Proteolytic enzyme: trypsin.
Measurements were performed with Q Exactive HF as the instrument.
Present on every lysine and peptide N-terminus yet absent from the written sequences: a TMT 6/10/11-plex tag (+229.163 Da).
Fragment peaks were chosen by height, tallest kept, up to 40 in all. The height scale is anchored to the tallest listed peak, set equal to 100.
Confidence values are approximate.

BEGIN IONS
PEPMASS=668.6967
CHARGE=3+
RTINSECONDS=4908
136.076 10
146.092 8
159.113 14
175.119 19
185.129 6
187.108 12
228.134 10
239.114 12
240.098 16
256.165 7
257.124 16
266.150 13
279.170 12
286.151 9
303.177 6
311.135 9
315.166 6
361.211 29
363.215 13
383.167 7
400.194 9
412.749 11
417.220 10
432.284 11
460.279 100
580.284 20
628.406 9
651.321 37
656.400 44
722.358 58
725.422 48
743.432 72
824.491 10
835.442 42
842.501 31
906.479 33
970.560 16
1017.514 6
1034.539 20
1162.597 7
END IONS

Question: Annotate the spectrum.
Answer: {"y1 +R": 175.119, "y2 +Q": 303.177, "y3 +N": 417.220, "y4 +Y": 580.284, "y5 +A": 651.321, "y6 +A": 722.358, "y7 +L": 835.442, "y8 +A": 906.479, "y9 +Q": 1034.539, "y10 +Q": 1162.597, "b1 +M": 361.211, "b2 +V": 460.279, "b4 +PV": 656.400, "b5 +S": 743.432, "b6 +V": 842.501, "b7 +Q": 970.560, "y2-NH3": 286.151, "y3-NH3": 400.194, "y9-NH3": 1017.514, "b5-H2O": 725.422, "b6-H2O": 824.491, "a2": 432.284, "a4": 628.406, "int VS-CO": 159.113, "int AL": 185.129, "int VS": 187.108, "int VQ": 228.134, "int ALA": 256.165, "int QQ": 257.124, "int SVQ": 315.166, "Imm-Y": 136.076}

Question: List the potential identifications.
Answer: MVPVSVQQALAAYNQR
Confidence: 0.99

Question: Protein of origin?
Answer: Programmed cell death 6-interacting protein (PDCD6IP, A0A3Q2HWB5), residues 358 to 373.

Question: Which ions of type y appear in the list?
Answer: y1, y2, y3, y4, y5, y6, y7, y8, y9 and y10.

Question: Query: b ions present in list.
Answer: b1, b2, b4, b5, b6 and b7.